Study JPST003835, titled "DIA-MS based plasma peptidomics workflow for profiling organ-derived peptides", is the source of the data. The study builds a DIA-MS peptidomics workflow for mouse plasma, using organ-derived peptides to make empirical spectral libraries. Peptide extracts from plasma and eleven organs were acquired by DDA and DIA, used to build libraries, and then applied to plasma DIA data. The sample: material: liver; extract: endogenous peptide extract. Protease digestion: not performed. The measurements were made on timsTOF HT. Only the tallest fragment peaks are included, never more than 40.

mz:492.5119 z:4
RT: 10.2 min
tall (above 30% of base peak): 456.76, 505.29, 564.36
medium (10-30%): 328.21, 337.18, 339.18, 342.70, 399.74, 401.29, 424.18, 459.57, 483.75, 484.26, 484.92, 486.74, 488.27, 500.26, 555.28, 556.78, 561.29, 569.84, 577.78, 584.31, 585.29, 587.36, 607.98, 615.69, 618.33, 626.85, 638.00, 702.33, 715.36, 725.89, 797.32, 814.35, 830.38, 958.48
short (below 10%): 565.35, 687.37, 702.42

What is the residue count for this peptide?
Residue count: 19.

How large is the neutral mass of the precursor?
Using (m/z − 1.00728) × 4, the mass is 1966.018 Da.

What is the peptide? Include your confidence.
GARASGTNDKPGGPHYILR - 99%

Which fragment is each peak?
401.29 y3, 564.36 y4, 399.74 y6++, 456.76 y8++, 505.29 y9++, 626.85 y11++, 500.26 b6, 715.36 b8, 830.38 b9, 958.48 b10, 556.78 b12++, 585.29 b13++, 702.33 b15++, 342.70 y5-NH3++, 618.33 y11-NH3++, 725.89 y13-NH3++, 339.18 b4-NH3

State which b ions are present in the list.
b6, b8, b9, b10, b12, b13 and b15.

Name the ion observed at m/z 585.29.
The peak at m/z 585.29 belongs to b13++, i.e. the first 13 residues (GARASGTNDKPGG), charge 2+.

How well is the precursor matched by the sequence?
Referenced to the computed m/z of 492.5106, the error is +2.6 ppm.

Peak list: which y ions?
y3, y4, y6, y8, y9 and y11.